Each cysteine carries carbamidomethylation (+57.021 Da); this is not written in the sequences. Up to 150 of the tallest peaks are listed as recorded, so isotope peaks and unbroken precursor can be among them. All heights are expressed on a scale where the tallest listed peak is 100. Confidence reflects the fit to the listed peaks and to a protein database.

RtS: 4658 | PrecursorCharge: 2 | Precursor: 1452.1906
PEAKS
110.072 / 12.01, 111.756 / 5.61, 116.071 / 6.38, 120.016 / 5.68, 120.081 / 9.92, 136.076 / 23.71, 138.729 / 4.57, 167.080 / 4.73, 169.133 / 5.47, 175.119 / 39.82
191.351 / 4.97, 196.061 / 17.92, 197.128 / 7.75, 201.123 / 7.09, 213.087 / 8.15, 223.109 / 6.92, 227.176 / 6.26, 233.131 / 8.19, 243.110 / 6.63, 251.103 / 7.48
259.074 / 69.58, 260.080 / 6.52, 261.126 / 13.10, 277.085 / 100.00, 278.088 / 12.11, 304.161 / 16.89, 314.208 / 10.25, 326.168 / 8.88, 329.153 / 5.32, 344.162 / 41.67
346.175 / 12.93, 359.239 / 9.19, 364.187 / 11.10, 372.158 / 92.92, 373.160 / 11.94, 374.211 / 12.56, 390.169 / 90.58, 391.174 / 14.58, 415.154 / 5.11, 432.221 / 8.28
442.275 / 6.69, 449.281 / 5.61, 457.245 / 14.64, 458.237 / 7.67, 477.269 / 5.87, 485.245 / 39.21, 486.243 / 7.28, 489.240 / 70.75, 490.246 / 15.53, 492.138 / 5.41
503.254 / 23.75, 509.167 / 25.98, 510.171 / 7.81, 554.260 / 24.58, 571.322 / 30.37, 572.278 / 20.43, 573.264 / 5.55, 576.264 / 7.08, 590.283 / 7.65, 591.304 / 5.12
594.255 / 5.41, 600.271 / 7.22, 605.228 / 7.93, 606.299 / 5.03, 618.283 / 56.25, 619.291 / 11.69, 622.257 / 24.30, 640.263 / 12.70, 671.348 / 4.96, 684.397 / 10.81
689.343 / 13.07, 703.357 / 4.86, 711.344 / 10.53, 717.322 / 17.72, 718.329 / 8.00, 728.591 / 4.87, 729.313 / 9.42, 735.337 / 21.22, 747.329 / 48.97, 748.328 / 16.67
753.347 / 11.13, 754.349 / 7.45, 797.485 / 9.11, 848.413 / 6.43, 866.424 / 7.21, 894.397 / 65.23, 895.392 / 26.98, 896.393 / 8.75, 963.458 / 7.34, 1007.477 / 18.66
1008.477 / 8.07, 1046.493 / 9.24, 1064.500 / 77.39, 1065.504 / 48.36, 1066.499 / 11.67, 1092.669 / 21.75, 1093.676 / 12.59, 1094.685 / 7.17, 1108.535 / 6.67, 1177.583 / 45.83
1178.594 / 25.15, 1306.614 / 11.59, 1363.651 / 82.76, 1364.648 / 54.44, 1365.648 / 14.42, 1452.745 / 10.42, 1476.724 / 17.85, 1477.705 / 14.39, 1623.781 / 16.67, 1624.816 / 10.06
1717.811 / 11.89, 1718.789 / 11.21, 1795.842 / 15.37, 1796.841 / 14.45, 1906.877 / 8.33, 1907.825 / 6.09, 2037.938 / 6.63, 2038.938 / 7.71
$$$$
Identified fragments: y1 +R at 175.119 | y2 +E at 304.161 | y3 +Q at 432.221 | y4 +G at 489.240 | y5 +E at 618.283 | y6 +E at 747.329 | y7 +F at 894.397 | y8 +L at 1007.477 | y9 +G at 1064.500 | y10 +L at 1177.583 | y11 +E at 1306.614 | y12 +G at 1363.651 | y13 +I at 1476.724 | y14 +F at 1623.781 | y16 +GD at 1795.842 | y18 +NQ at 2037.938 | b2 +EM[Oxidation] at 277.085 | b3 +I at 390.169 | b4 +L at 503.254 | b5 +S at 590.283 | b6 +Y at 753.347 | b7 +L at 866.424 | b9 +NQ at 1108.535 | y5-H2O at 600.271 | y6-H2O at 729.313 | y9-H2O at 1046.493 | y17-NH3 at 1906.877 | b2-CH4SO at 213.087 | b2-H2O at 259.074 | b3-CH4SO at 326.168 | b3-H2O at 372.158 | b4-H2O at 485.245 | b5-H2O at 572.278 | b6-H2O at 735.337 | b7-H2O at 848.413 | b8-NH3 at 963.458 | int(LS) at 201.123 | int(SY-CO) at 223.109 | int(IL) at 227.176 | int(M[Oxidation]I-CO) at 233.131 | int(NQ) at 243.110 | int(SY) at 251.103 | int(M[Oxidation]I) at 261.126 | int(ILS) at 314.208 | int(LSY-H2O) at 346.175 | int(LSY) at 364.187 | int(M[Oxidation]IL) at 374.211 | int(NQGD) at 415.154 | int(ILSY) at 477.269 | imm(F) at 120.081 | imm(Y) at 136.076 | b2-H2O 13C at 260.080 | b2 13C at 278.088 | b3-H2O 13C at 373.160 | b3 13C at 391.174 | b4-H2O 13C at 486.243 | y4 13C at 490.246 | y5 13C at 619.291 | y6 13C at 748.328 | b6 13C at 754.349 | y7 13C at 895.392 | y7 13C2 at 896.393 | y8 13C at 1008.477 | y9 13C at 1065.504 | y9 13C2 at 1066.499 | y10 13C at 1178.594 | y12 13C at 1364.648 | y12 13C2 at 1365.648 | y16 13C at 1796.841 | y18 13C at 2038.938
Proposed peptide: EM[Oxidation]ILSYLNQGDFIGELGLFEEGQER (prob. 0.99)
PTMs: oxidation on M2; Elemental formula: C128H195N31O44S; Mass error: -1.0 ppm; Explained intensity: 76%; Bonds covered: 21 of 24; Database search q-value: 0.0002; Observed mass: 2902.367 Da; Stretches of unproven order: E1-M2, N8-Q9, G10-D11

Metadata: The digesting enzyme was trypsin. Peptides were fragmented with HCD and the spectra were recorded on Q Exactive HF.